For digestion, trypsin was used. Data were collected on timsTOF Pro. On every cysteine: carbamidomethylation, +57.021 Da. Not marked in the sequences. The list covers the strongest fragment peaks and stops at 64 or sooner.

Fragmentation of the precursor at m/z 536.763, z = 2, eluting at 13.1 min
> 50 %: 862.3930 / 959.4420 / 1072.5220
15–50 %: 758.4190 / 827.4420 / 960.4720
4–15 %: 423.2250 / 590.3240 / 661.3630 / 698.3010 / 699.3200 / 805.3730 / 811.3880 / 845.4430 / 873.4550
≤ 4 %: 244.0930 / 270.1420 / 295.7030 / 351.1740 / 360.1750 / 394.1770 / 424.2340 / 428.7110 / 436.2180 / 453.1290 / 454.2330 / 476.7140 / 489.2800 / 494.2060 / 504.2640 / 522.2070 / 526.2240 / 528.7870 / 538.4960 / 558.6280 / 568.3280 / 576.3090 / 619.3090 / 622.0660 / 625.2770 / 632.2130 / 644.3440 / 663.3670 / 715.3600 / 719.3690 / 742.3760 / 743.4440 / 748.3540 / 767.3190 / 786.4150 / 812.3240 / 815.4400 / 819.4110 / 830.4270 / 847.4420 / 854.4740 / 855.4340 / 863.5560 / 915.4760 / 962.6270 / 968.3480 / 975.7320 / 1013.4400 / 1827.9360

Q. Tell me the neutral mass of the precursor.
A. 1071.511 Da, i.e. (m/z − 1.00728) × 2.

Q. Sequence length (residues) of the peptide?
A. 10 amino acid residues.

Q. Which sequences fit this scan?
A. IPGGELEDSR [99%]

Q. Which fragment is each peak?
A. 244.0930 is int GGE; 436.2180 is b_5-H2O; 454.2330 is b_5; 619.3090 is y_5; 748.3540 is y_6; 805.3730 is y_7; 811.3880 is b_8; 862.3930 is y_8; 959.4420 is y_9

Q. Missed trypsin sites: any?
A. The peptide contains none.

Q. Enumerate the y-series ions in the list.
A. y5, y6, y7, y8 and y9.

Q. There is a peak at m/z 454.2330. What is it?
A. m/z 454.2330: b_5, the first 5 residues (IPGGE), charge 1+.